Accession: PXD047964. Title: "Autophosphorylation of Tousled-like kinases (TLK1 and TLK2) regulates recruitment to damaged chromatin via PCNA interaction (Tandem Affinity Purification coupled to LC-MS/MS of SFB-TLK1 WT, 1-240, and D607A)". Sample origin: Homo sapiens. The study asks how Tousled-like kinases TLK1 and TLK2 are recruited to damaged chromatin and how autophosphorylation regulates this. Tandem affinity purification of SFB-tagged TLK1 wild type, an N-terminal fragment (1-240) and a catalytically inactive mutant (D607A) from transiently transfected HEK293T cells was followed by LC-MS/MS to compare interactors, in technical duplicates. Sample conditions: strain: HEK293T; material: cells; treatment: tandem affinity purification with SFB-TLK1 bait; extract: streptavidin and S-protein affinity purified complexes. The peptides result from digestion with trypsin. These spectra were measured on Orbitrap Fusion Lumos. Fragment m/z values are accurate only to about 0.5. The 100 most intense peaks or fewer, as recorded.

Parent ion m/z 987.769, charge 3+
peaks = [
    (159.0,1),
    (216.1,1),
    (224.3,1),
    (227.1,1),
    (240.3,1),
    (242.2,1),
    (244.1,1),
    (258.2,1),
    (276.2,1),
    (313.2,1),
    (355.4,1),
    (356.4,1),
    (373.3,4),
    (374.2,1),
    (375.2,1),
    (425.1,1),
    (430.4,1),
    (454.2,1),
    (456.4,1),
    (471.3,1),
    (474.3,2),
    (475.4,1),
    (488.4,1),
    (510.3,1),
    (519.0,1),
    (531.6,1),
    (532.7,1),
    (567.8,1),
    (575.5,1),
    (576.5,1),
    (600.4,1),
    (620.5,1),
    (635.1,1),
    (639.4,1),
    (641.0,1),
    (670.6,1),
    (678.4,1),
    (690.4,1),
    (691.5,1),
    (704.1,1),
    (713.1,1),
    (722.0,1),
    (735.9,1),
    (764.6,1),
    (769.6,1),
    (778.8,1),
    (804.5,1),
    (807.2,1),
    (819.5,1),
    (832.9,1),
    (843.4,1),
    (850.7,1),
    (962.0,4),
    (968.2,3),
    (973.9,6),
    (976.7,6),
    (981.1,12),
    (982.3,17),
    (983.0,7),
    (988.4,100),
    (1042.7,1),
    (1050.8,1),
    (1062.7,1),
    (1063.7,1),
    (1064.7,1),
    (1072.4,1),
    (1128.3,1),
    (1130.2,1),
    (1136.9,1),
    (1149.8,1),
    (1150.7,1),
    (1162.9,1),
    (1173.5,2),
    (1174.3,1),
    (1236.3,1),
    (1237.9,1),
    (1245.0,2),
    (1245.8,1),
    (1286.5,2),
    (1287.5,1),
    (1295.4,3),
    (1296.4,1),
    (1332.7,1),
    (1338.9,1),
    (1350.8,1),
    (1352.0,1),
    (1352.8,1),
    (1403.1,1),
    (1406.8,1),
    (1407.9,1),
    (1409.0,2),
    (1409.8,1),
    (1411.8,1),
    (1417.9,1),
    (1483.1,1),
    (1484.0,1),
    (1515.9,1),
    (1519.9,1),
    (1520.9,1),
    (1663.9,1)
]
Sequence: ASTNNESSNHSFGSLGSLSDKESETPEK with a sodium ion in place of a proton (+21.982 Da); the site is not settled (confidence 90%)
Protein: Serine/threonine-protein kinase tousled-like 1 (TLK1, Q9UKI8)
Neutral mass: 2960.285 Da
Peak identities: 159.0 (b2+), 242.2 (b3-H2O+), 276.2 (y2+), 373.3 (y3+), 474.3 (y4+), 475.4 (y4+ M+1), 488.4 (b5+), 575.5 (y10++), 639.4 (b6+), 678.4 (b13++), 690.4 (y6+), 691.5 (y6+ M+1), 704.1 (y13++), 722.0 (b14++), 807.2 (b16++), 819.5 (y7+), 1062.7 (y9+), 1063.7 (y9+ M+1), 1149.8 (y10+), 1150.7 (y10+ M+1), 1295.4 (b25++), 1332.7 (y12-NH3+), 1406.8 (y13+), 1407.9 (y13+ M+1)